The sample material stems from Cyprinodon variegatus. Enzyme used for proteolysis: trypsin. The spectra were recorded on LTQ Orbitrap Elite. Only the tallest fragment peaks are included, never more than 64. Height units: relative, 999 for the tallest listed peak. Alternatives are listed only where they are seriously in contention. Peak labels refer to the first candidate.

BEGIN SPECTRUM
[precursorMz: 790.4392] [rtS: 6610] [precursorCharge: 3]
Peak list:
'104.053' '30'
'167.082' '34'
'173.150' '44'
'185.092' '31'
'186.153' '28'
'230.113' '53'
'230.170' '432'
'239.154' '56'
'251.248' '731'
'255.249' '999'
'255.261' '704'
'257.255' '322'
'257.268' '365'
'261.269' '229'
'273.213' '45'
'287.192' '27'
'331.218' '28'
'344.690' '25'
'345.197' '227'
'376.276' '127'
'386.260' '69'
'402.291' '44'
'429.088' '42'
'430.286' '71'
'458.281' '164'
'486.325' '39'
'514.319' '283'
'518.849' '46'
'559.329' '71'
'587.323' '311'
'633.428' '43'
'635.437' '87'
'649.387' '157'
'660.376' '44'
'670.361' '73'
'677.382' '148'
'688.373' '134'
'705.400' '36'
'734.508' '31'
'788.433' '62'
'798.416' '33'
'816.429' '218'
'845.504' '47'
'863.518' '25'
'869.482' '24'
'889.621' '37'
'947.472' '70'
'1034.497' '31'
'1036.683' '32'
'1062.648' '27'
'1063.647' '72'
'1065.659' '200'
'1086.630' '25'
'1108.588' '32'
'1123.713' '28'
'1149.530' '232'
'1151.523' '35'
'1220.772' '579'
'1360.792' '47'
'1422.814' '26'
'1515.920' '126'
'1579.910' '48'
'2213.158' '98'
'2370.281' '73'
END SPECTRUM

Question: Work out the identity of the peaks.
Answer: 376.276 (y1) | 889.621 (y4) | 1036.683 (y5) | 518.849 (y5^2) | 1123.713 (y6) | 1220.772 (y7) | 345.197 (b1) | 458.281 (b2) | 587.323 (b3) | 688.373 (b4) | 816.429 (b5) | 947.472 (b6) | 1034.497 (b7) | 1149.530 (b8) | 670.361 (b4-H2O) | 798.416 (b5-H2O) | 430.286 (a2) | 559.329 (a3) | 660.376 (a4) | 788.433 (a5) | 845.504 (internal PSFVGK[+229.1629]) | 104.053 (imm M) | 230.170 (intact tag)

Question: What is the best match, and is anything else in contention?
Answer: [+229.1629]-DLETQMSDPSFVGK[+229.1629]K[+229.1629] (99%)

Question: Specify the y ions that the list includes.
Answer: y1, y4, y5, y6 and y7.

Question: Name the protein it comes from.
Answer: Phosphoglucomutase 1 (A0A3Q2CA10), residues 443 to 457.

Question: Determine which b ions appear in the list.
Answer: b1, b2, b3, b4, b5, b6, b7 and b8.

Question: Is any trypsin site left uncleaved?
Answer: 1 skipped, after K14.